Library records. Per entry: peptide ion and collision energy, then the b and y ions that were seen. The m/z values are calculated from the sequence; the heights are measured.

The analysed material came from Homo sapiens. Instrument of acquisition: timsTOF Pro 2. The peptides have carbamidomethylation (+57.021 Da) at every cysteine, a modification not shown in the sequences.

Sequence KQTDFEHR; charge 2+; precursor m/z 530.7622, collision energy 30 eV
257.161 31 b2
312.178 60 y2
588.289 100 y4
620.304 10 b5
703.316 50 y5
804.363 50 y6
886.405 16 b7
932.422 40 y7

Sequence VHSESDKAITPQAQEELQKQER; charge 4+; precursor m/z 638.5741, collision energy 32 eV
304.162 64 y2
324.167 48 b3
401.233 30 y6(2+)
432.220 46 y3
453.209 29 b4
465.754 32 y7(2+)
484.246 90 b9(2+)
534.770 100 b10(2+)
540.241 60 b5
560.315 25 y4
629.823 37 y10(2+)
655.268 52 b6
688.374 10 y5
742.379 79 y12(2+)
783.363 33 b7
792.902 25 y13(2+)
801.458 37 y6
884.963 46 y15(2+)
967.484 22 b9
1059.543 27 y8
1060.535 23 b19(2+)
1187.601 68 y9
1258.639 69 y10

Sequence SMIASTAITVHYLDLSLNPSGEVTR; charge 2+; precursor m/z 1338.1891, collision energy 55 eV
332.164 38 b3
403.201 100 b4
561.299 31 y5
662.318 49 b7
745.384 34 y7
775.402 32 b8
1172.627 31 y11
1275.640 60 b12
1400.738 19 y13
1563.801 13 y14
1616.835 17 b15

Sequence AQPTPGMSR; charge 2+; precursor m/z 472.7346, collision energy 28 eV
262.151 55 y2
450.213 32 y4
547.266 23 y5
648.313 29 y6
683.318 20 b7
745.366 100 y7

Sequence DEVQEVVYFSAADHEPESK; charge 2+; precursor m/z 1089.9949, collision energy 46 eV
245.077 81 b2
344.145 69 b3
460.240 85 y4
472.204 14 b4
589.283 48 y5
601.246 78 b5
700.315 73 b6
726.342 84 y6
799.383 18 b7
841.369 38 y7
912.406 67 y8
962.447 64 b8
983.443 55 y9
1070.475 100 y10
1196.547 63 b10
1217.543 63 y11
1338.621 38 b12
1380.607 14 y12
1479.675 33 y13
1578.743 38 y14
1590.707 37 b14

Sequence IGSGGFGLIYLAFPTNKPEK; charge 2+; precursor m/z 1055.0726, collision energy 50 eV
519.256 100 b6
689.362 19 b8
813.446 37 y7
960.515 16 y8
1031.552 35 y9
1296.699 56 b13
1307.699 18 y11

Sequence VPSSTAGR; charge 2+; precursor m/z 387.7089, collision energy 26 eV
404.225 32 y4
491.257 35 y5
543.277 22 b6
578.289 100 y6
675.342 17 y7